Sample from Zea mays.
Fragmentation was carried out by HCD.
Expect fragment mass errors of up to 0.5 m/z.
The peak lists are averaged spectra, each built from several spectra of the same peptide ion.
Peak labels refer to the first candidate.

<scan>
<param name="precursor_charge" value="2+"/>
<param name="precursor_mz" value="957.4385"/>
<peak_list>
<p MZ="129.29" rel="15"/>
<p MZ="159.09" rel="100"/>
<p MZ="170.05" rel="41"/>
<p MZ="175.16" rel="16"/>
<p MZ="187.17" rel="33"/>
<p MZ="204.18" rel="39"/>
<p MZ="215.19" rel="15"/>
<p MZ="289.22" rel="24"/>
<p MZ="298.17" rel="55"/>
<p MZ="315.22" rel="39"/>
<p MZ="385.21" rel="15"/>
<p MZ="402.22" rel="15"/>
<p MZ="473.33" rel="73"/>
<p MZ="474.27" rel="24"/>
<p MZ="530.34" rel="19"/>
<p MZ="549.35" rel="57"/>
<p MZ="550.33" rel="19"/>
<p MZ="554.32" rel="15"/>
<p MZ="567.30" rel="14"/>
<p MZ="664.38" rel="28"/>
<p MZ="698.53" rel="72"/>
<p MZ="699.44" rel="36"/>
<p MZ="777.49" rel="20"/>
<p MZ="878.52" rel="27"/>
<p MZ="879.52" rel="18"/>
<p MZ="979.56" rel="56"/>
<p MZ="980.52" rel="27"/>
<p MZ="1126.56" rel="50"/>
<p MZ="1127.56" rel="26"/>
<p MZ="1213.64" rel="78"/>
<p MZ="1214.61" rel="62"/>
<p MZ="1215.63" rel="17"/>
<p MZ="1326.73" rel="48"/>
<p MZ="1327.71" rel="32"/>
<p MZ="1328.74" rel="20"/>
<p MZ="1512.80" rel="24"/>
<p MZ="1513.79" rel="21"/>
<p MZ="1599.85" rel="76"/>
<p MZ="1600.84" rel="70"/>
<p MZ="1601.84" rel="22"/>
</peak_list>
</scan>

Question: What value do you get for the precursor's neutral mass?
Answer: 1912.862 Da = 2 × (m/z − 1.00728).

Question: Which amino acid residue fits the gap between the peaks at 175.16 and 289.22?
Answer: Between the peaks lies a gap of 114.06, matching asparagine (N), for which the residue mass is 114.04.

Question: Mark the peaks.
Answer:
mz,ion
175.16,y1
289.22,y2
549.35,y4
664.38,y5
777.49,y6
878.52,y7
979.56,y8
1126.56,y9
1213.64,y10
1326.73,y11
1512.80,y13
1599.85,y14
315.22,b2
402.22,b3
298.17,b2-NH3
385.21,b3-NH3
550.33,y4 13C
879.52,y7 13C
980.52,y8 13C
1127.56,y9 13C
1214.61,y10 13C
1327.71,y11 13C
1513.79,y13 13C
1600.84,y14 13C

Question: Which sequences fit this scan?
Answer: WQSGELSFTTLDMENR (99%)

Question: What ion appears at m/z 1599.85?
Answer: Identity of m/z 1599.85: y14 - the last 14 residues (SGELSFTTLDMENR), charge 1+.

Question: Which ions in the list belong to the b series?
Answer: b2 and b3.